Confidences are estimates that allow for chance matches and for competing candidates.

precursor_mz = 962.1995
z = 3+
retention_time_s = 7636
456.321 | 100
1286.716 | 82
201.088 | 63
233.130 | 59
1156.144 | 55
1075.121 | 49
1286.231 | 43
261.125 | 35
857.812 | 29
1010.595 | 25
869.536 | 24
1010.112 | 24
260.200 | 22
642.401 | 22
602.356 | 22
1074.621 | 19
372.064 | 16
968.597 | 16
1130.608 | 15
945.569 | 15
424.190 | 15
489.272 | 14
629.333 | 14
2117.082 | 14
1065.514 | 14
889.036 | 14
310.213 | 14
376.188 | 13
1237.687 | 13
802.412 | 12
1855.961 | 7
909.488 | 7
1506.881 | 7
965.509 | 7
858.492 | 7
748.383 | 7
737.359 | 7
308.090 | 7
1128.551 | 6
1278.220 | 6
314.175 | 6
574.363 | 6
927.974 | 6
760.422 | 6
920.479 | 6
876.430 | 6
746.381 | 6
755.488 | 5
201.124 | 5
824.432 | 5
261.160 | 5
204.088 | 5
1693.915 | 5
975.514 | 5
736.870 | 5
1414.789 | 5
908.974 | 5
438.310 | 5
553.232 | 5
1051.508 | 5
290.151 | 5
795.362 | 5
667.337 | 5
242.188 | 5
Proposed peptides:
1) AELPYYEEINRPGISALVNLWPVLK, 99%
Modified residues: none | Chemical formula: C136H210N32O37 | Mass error: +8.0 ppm | Matched intensity: 49% | Backbone bonds with an ion: 14 of 24 | Taxon: Ixodes scapularis | Neutral mass: 2883.577 Da
Peaks accounted for:
mz,ion
260.200,y2
456.321,y4
642.401,y5
755.488,y6
869.536,y7
968.597,y8
889.036,y16(2+)
945.569,y17(2+)
1010.112,y18(2+)
1074.621,y19(2+)
1156.144,y20(2+)
1237.687,y21(2+)
1286.231,y22(2+)
857.812,y22(3+)
201.088,b2
314.175,b3
737.359,b6
242.188,y2-H2O
438.310,y4-H2O
310.213,int. PVL
424.190,int. PYY
553.232,int. PYYE
795.362,int. PYYEEI

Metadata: The study covers Ixodes scapularis and Oryctolagus cuniculus. Conditions of this sample: extract: urea protein extract, trypsin digest. Proteins were cut into peptides with trypsin. The experiment used Q Exactive HF as its mass spectrometer.